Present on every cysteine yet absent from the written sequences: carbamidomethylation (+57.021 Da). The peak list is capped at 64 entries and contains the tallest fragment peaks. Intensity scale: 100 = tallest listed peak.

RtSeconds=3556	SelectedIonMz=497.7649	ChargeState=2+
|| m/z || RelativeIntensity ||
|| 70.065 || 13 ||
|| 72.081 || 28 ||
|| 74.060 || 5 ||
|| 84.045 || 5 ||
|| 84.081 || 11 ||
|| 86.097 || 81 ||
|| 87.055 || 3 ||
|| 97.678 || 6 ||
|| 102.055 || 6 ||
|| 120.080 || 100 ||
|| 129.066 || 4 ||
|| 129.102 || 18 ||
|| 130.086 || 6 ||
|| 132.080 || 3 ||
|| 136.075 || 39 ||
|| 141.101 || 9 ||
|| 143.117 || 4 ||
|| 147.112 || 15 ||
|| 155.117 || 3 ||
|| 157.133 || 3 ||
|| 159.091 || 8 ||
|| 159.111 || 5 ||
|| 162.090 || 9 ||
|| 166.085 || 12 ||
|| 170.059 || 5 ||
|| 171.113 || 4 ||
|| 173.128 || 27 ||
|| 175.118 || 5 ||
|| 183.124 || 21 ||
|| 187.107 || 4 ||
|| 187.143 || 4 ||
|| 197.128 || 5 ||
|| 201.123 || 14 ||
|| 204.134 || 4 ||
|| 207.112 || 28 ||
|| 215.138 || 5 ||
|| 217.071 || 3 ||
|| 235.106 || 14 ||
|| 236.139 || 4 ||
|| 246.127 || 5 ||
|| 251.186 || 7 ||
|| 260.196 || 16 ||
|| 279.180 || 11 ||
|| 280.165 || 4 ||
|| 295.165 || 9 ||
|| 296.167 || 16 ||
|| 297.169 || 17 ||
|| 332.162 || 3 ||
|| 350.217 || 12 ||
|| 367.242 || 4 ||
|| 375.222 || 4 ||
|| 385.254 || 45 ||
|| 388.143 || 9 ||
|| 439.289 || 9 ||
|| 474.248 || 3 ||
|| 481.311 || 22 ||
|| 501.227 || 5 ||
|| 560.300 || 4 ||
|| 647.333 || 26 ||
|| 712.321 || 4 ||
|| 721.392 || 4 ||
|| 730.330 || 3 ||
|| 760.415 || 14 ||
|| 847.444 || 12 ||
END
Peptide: FSISNAN[+0.9840]IK - 95%
PTMs: deamidation on N7
Formula: C44H71N11O15
Theoretical neutral mass: 993.5131 Da
Error: +2.1 ppm
Source protein: Bactericidal permeability-increasing protein (BPI, P17213)
Protein positions: 109-117
Precursor neutral mass: 993.515 Da
Fragment annotation: 84.081 [immonium K-NH3], 86.097 [immonium L/I], 87.055 [immonium N], 120.080 [immonium F], 129.102 [y1-H2O], 130.086 [y1-NH3], 147.112 [y1], 207.112 [a2], 235.106 [b2], 260.196 [y2], 375.222 [y3], 388.143 [SNAN[+0.9840] internal], 560.300 [y5], 647.333 [y6], 760.415 [y7], 847.444 [y8]

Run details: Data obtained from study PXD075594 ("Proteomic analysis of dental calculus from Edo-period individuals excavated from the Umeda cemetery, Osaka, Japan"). Source species: Homo sapiens. Sample conditions: material: dental calculus (archaeological). Digested with trypsin. Fragmentation was carried out by HCD, with Q Exactive Plus as the instrument.